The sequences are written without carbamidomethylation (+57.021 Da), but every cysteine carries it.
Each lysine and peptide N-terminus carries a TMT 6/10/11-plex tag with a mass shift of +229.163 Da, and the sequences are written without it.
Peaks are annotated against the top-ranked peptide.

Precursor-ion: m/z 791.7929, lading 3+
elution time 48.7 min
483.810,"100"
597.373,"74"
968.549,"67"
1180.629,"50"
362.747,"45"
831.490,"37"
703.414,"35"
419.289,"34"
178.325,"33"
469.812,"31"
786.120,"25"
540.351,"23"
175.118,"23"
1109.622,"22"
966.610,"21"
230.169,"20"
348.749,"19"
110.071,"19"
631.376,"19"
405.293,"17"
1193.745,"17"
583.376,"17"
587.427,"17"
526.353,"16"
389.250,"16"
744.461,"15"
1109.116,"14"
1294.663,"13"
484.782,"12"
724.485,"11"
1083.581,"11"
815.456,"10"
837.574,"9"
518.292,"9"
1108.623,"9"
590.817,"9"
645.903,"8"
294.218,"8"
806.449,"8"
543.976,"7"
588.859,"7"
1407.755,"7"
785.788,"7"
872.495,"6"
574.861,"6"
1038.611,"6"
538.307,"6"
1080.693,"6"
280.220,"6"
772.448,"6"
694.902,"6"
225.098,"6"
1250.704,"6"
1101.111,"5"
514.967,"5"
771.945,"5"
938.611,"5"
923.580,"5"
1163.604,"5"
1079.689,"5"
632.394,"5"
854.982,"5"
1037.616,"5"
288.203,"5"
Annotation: 110.071 imm. H; 175.118 y1; 225.098 int HS; 230.169 cleaved tag; 288.203 y2; 294.218 b1++; 362.747 b2++; 389.250 y3; 419.289 b3++; 483.810 b4++; 484.782 y8++; 518.292 y4; 540.351 b5++; 587.427 b1; 588.859 b6-NH3++; 590.817 y10++; 597.373 b6++; 631.376 y5; 645.903 b7++; 694.902 b8-NH3++; 703.414 b8++; 724.485 b2; 744.461 y6; 771.945 b9++; 772.448 b9++ isotope; 785.788 precursor-H2O+++; 786.120 precursor-NH3+++; 806.449 b10-H2O++; 815.456 b10++; 831.490 y7; 837.574 b3; 938.611 a4; 966.610 b4; 968.549 y8; 1079.689 b5; 1080.693 b5 isotope; 1083.581 y9; 1163.604 y10-NH3; 1180.629 y10; 1193.745 b6; 1294.663 y11; 1407.755 y12
Top hit: KHLEINPDHSIIETLR, probability 99%
PTMs: only the fixed ones; Theoretical neutral mass: 2372.3582 Da; Neutral mass: 2372.357 Da

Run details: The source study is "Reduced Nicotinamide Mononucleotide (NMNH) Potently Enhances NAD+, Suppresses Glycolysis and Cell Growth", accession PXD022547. Origin (species): Homo sapiens. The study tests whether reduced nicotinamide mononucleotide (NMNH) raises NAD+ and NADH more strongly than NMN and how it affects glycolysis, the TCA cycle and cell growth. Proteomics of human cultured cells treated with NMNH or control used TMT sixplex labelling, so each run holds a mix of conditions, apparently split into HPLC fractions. Recorded for this sample: material: cultured cells. The peptides come from proteins digested with trypsin. Acquisition: HCD on Orbitrap Fusion Lumos.